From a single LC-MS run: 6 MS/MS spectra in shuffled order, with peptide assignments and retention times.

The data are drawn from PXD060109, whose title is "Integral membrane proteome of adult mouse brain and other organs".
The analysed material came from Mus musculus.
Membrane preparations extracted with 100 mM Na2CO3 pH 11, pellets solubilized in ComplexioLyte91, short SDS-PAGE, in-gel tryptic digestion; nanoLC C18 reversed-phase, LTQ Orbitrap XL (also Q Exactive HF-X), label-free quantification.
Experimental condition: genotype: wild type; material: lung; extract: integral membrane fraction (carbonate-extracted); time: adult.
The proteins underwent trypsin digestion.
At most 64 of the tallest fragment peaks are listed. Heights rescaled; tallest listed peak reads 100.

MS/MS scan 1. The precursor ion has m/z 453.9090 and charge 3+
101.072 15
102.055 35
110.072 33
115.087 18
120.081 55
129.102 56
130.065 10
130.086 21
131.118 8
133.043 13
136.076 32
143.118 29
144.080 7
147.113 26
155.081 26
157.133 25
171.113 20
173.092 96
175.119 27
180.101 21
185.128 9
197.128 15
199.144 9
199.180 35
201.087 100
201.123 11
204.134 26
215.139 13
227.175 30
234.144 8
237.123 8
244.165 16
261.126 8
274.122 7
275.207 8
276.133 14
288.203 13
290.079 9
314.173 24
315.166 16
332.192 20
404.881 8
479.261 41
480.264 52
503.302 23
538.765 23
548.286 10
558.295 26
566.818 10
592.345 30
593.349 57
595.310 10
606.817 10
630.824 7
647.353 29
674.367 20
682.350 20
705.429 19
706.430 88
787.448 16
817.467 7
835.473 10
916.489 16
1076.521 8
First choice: VALC(cam)ELGNPMKK - 99%
Annotated peaks:
101.072 15 unassigned
102.055 35 Imm-E
110.072 33 unassigned
115.087 18 unassigned
120.081 55 unassigned
129.102 56 y1-H2O
130.065 10 unassigned
130.086 21 y1-NH3
131.118 8 unassigned
133.043 13 Imm-C(cam)
136.076 32 unassigned
143.118 29 a2
144.080 7 unassigned
147.113 26 y1
155.081 26 unassigned
157.133 25 unassigned
171.113 20 b2
173.092 96 unassigned
175.119 27 unassigned
180.101 21 unassigned
185.128 9 unassigned
197.128 15 unassigned
199.144 9 unassigned
199.180 35 unassigned
201.087 100 unassigned
201.123 11 unassigned
204.134 26 unassigned
215.139 13 unassigned
227.175 30 unassigned
234.144 8 unassigned
237.123 8 unassigned
244.165 16 unassigned
261.126 8 unassigned
274.122 7 unassigned
275.207 8 y2
276.133 14 unassigned
288.203 13 unassigned
290.079 9 unassigned
314.173 24 unassigned
315.166 16 unassigned
332.192 20 unassigned
404.881 8 unassigned
479.261 41 unassigned
480.264 52 unassigned
503.302 23 y4
538.765 23 y9++
548.286 10 unassigned
558.295 26 unassigned
566.818 10 unassigned
592.345 30 unassigned
593.349 57 unassigned
595.310 10 y10++
606.817 10 unassigned
630.824 7 y11++
647.353 29 unassigned
674.367 20 y6
682.350 20 unassigned
705.429 19 unassigned
706.430 88 unassigned
787.448 16 y7
817.467 7 unassigned
835.473 10 unassigned
916.489 16 y8
1076.521 8 y9
Probably co-isolated: AELLFQGK, 2+, precursor 453.26. Ions: 201.087 b2, 204.134 y2, 314.173 b3, 332.192 y3, 479.261 y4, 592.345 y5, 705.429 y6
Elution time: 72.8 minutes

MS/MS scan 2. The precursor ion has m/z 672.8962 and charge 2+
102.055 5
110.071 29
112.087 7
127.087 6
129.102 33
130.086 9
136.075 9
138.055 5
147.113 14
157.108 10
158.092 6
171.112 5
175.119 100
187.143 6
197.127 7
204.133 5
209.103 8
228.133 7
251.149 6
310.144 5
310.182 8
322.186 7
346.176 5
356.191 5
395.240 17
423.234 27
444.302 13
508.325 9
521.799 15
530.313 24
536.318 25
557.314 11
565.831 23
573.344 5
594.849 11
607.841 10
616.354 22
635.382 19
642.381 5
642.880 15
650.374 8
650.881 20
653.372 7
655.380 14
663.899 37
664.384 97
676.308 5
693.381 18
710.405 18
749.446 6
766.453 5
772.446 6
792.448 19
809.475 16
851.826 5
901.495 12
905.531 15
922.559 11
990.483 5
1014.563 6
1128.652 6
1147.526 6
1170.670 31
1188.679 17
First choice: ITAHLVHELRR - 99%
Annotated peaks:
102.055 5 Imm-E
110.071 29 Imm-H
112.087 7 Imm-R-NH3
127.087 6 unassigned
129.102 33 unassigned
130.086 9 unassigned
136.075 9 unassigned
138.055 5 unassigned
147.113 14 unassigned
157.108 10 y1-H2O
158.092 6 y1-NH3
171.112 5 unassigned
175.119 100 y1
187.143 6 a2
197.127 7 b2-H2O
204.133 5 unassigned
209.103 8 int(AH)
228.133 7 unassigned
251.149 6 int(HL)
310.144 5 unassigned
310.182 8 unassigned
322.186 7 int(AHL)
346.176 5 unassigned
356.191 5 unassigned
395.240 17 a4
423.234 27 b4
444.302 13 y3
508.325 9 a5
521.799 15 y8-NH3++
530.313 24 y8++
536.318 25 b5
557.314 11 y9-NH3++
565.831 23 y9++
573.344 5 y4
594.849 11 unassigned
607.841 10 y10-NH3++
616.354 22 y10++
635.382 19 b6
642.381 5 unassigned
642.880 15 unassigned
650.374 8 unassigned
650.881 20 unassigned
653.372 7 unassigned
655.380 14 unassigned
663.899 37 p-H2O++
664.384 97 p-NH3++
676.308 5 unassigned
693.381 18 y5-NH3
710.405 18 y5
749.446 6 unassigned
766.453 5 unassigned
772.446 6 b7
792.448 19 y6-NH3
809.475 16 y6
851.826 5 unassigned
901.495 12 b8
905.531 15 y7-NH3
922.559 11 y7
990.483 5 unassigned
1014.563 6 b9
1128.652 6 unassigned
1147.526 6 unassigned
1170.670 31 b10
1188.679 17 unassigned
Elution time: 44.2 minutes

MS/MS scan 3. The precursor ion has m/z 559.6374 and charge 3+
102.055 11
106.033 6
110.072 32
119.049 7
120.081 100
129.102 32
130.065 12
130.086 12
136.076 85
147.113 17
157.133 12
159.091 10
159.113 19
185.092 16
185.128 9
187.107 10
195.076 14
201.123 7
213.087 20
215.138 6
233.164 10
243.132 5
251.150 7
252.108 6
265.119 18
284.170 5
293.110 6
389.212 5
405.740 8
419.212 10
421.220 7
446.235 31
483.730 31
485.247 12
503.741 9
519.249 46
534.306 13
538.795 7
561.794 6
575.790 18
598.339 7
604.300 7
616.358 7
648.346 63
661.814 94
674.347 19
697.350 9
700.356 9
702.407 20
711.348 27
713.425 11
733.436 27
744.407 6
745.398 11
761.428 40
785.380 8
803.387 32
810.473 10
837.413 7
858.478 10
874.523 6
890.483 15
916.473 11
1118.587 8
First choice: RYTLNILEDIGGGQK - 99%
Annotated peaks:
102.055 11 Imm-E
106.033 6 unassigned
110.072 32 unassigned
119.049 7 unassigned
120.081 100 unassigned
129.102 32 y1-H2O
130.065 12 unassigned
130.086 12 y1-NH3
136.076 85 Imm-Y
147.113 17 y1
157.133 12 unassigned
159.091 10 unassigned
159.113 19 unassigned
185.092 16 unassigned
185.128 9 unassigned
187.107 10 unassigned
195.076 14 unassigned
201.123 7 unassigned
213.087 20 unassigned
215.138 6 unassigned
233.164 10 unassigned
243.132 5 unassigned
251.150 7 unassigned
252.108 6 unassigned
265.119 18 unassigned
284.170 5 unassigned
293.110 6 unassigned
389.212 5 y4
405.740 8 unassigned
419.212 10 unassigned
421.220 7 b3
446.235 31 y5
483.730 31 unassigned
485.247 12 unassigned
503.741 9 unassigned
519.249 46 unassigned
534.306 13 b4
538.795 7 unassigned
561.794 6 unassigned
575.790 18 unassigned
598.339 7 unassigned
604.300 7 unassigned
616.358 7 unassigned
648.346 63 b5
661.814 94 unassigned
674.347 19 y7
697.350 9 unassigned
700.356 9 unassigned
702.407 20 unassigned
711.348 27 unassigned
713.425 11 unassigned
733.436 27 a6
744.407 6 b6-NH3
745.398 11 unassigned
761.428 40 b6
785.380 8 y8-H2O
803.387 32 y8
810.473 10 unassigned
837.413 7 unassigned
858.478 10 unassigned
874.523 6 b7
890.483 15 unassigned
916.473 11 y9
1118.587 8 b9
Probably co-isolated: RGANPGFHEAIGDVLALSVSTPAHLHK, 5+, precursor 559.70. Ions: 284.170 y2, 700.356 b7, 702.407 y6, 837.413 b8, 890.483 y8
Elution time: 113.4 minutes

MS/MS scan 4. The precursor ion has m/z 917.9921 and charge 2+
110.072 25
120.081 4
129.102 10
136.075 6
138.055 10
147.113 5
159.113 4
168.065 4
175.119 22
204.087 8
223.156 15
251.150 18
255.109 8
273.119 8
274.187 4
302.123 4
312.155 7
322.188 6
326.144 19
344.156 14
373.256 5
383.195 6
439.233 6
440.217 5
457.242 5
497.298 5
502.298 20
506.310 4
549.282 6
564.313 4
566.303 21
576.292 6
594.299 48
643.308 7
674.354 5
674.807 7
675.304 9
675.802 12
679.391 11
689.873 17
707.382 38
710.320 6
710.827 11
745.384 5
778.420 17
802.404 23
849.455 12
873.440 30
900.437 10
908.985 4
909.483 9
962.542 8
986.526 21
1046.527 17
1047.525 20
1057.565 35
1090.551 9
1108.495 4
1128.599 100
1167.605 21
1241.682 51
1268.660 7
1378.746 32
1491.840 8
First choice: GNTALHIAALAGQDEVVR - 99%
Annotated peaks:
110.072 25 Imm-H
120.081 4 unassigned
129.102 10 unassigned
136.075 6 unassigned
138.055 10 unassigned
147.113 5 unassigned
159.113 4 unassigned
168.065 4 unassigned
175.119 22 y1
204.087 8 unassigned
223.156 15 int(LH-CO)
251.150 18 int(LH)
255.109 8 b3-H2O
273.119 8 b3
274.187 4 y2
302.123 4 unassigned
312.155 7 unassigned
322.188 6 int(ALH)
326.144 19 b4-H2O
344.156 14 b4
373.256 5 y3
383.195 6 unassigned
439.233 6 b5-H2O
440.217 5 b5-NH3
457.242 5 b5
497.298 5 unassigned
502.298 20 y4
506.310 4 unassigned
549.282 6 unassigned
564.313 4 unassigned
566.303 21 a6
576.292 6 b6-H2O
594.299 48 b6
643.308 7 unassigned
674.354 5 unassigned
674.807 7 unassigned
675.304 9 unassigned
675.802 12 unassigned
679.391 11 a7
689.873 17 y13++
707.382 38 b7
710.320 6 unassigned
710.827 11 unassigned
745.384 5 y6
778.420 17 b8
802.404 23 y7
849.455 12 b9
873.440 30 y8
900.437 10 unassigned
908.985 4 p-H2O++
909.483 9 p-NH3++
962.542 8 b10
986.526 21 y9
1046.527 17 unassigned
1047.525 20 unassigned
1057.565 35 y10
1090.551 9 unassigned
1108.495 4 unassigned
1128.599 100 y11
1167.605 21 unassigned
1241.682 51 y12
1268.660 7 unassigned
1378.746 32 y13
1491.840 8 y14
Elution time: 89.2 minutes

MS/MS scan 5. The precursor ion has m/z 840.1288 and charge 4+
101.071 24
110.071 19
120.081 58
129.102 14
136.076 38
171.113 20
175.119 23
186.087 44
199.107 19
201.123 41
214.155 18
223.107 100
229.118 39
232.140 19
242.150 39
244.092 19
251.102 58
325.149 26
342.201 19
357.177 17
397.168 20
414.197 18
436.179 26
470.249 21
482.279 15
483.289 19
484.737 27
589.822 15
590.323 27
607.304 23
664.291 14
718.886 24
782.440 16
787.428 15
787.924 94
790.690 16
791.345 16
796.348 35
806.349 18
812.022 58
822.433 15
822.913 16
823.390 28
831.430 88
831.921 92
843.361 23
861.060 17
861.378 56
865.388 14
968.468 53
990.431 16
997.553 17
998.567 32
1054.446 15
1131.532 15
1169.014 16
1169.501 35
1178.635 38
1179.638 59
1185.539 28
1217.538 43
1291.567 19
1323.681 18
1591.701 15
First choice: SYGQLDIFPTQDTYHPM(ox)SEYPTYHTHGR - 99%
Annotated peaks:
101.071 24 Imm-Q
110.071 19 Imm-H
120.081 58 Imm-F
129.102 14 unassigned
136.076 38 Imm-Y
171.113 20 unassigned
175.119 23 y1
186.087 44 unassigned
199.107 19 unassigned
201.123 41 unassigned
214.155 18 unassigned
223.107 100 a2
229.118 39 unassigned
232.140 19 y2
242.150 39 unassigned
244.092 19 unassigned
251.102 58 b2
325.149 26 unassigned
342.201 19 int(LDI)
357.177 17 int(QLD)
397.168 20 unassigned
414.197 18 int(GQLD)
436.179 26 b4
470.249 21 y4
482.279 15 unassigned
483.289 19 unassigned
484.737 27 y8++
589.822 15 unassigned
590.323 27 unassigned
607.304 23 y5
664.291 14 b6
718.886 24 unassigned
782.440 16 unassigned
787.428 15 unassigned
787.924 94 unassigned
790.690 16 unassigned
791.345 16 unassigned
796.348 35 y13++
806.349 18 unassigned
812.022 58 y20+++
822.433 15 unassigned
822.913 16 unassigned
823.390 28 unassigned
831.430 88 unassigned
831.921 92 unassigned
843.361 23 unassigned
861.060 17 y21+++
861.378 56 unassigned
865.388 14 unassigned
968.468 53 y8
990.431 16 unassigned
997.553 17 unassigned
998.567 32 unassigned
1054.446 15 y17++
1131.532 15 y9
1169.014 16 y19++
1169.501 35 unassigned
1178.635 38 unassigned
1179.638 59 unassigned
1185.539 28 unassigned
1217.538 43 y20++
1291.567 19 unassigned
1323.681 18 unassigned
1591.701 15 y13
Elution time: 94.8 minutes

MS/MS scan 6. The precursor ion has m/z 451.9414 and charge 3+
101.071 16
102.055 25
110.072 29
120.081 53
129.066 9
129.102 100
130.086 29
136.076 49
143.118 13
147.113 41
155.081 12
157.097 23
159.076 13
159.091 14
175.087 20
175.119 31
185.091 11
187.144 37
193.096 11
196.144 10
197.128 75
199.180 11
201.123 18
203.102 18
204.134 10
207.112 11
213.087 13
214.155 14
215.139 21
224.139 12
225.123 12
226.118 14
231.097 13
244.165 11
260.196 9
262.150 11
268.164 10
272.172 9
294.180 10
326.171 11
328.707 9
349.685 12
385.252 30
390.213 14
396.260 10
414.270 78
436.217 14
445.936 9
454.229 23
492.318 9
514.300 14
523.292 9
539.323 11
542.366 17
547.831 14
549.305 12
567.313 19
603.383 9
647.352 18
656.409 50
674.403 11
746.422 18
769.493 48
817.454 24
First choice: QLETILNKPGLK - 99%
Annotated peaks:
101.071 16 a1
102.055 25 Imm-E
110.072 29 unassigned
120.081 53 unassigned
129.066 9 unassigned
129.102 100 y1-H2O
130.086 29 y1-NH3
136.076 49 unassigned
143.118 13 unassigned
147.113 41 y1
155.081 12 unassigned
157.097 23 unassigned
159.076 13 unassigned
159.091 14 unassigned
175.087 20 unassigned
175.119 31 unassigned
185.091 11 unassigned
187.144 37 unassigned
193.096 11 unassigned
196.144 10 unassigned
197.128 75 unassigned
199.180 11 unassigned
201.123 18 unassigned
203.102 18 unassigned
204.134 10 unassigned
207.112 11 unassigned
213.087 13 unassigned
214.155 14 a2
215.139 21 unassigned
224.139 12 b2-H2O
225.123 12 b2-NH3
226.118 14 unassigned
231.097 13 unassigned
244.165 11 unassigned
260.196 9 y2
262.150 11 unassigned
268.164 10 int(PGL)
272.172 9 unassigned
294.180 10 unassigned
326.171 11 unassigned
328.707 9 y6++
349.685 12 unassigned
385.252 30 y7++
390.213 14 unassigned
396.260 10 y4-H2O
414.270 78 y4
436.217 14 unassigned
445.936 9 p-H2O+++
454.229 23 b4-H2O
492.318 9 y9++
514.300 14 unassigned
523.292 9 unassigned
539.323 11 unassigned
542.366 17 y5
547.831 14 y10-H2O++
549.305 12 unassigned
567.313 19 b5-H2O
603.383 9 unassigned
647.352 18 unassigned
656.409 50 y6
674.403 11 unassigned
746.422 18 unassigned
769.493 48 y7
817.454 24 unassigned
Elution time: 72.6 minutes